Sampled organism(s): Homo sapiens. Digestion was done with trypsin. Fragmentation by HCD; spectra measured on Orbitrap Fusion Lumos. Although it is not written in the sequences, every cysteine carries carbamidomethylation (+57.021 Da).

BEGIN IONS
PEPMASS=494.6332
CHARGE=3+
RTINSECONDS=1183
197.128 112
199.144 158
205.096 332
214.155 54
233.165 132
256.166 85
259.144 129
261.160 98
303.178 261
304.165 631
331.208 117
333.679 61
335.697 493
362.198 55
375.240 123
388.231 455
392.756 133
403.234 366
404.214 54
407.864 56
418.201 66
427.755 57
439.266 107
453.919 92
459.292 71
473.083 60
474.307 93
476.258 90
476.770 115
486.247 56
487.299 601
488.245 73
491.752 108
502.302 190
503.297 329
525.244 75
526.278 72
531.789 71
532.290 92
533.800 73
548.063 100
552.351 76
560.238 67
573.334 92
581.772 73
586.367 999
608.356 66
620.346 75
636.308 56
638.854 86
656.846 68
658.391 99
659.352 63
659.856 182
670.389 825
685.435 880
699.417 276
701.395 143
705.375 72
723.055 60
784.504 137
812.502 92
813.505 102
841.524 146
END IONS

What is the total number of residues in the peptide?
Residue count: 12.

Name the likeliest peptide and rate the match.
FLK[GG]PVIPNIQAK (99%)

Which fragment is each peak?
- 233.17: a2
- 261.16: b2
- 335.70: y6(2+)
- 439.27: int K[GG]PV
- 459.29: y4
- 503.30: b3
- 552.35: int LK[GG]PV
- 573.33: y5
- 670.39: y6
- 699.42: b5
- 812.50: b6
Likely also present: FGVVVVGVGR (2+), giving b2 205.10, b3 304.17, y3 331.21, y4 388.23, b4 403.23, y5 487.30, b5 502.30, y6 586.37, b7 658.39, y7 685.44, y8 784.50, y9 841.52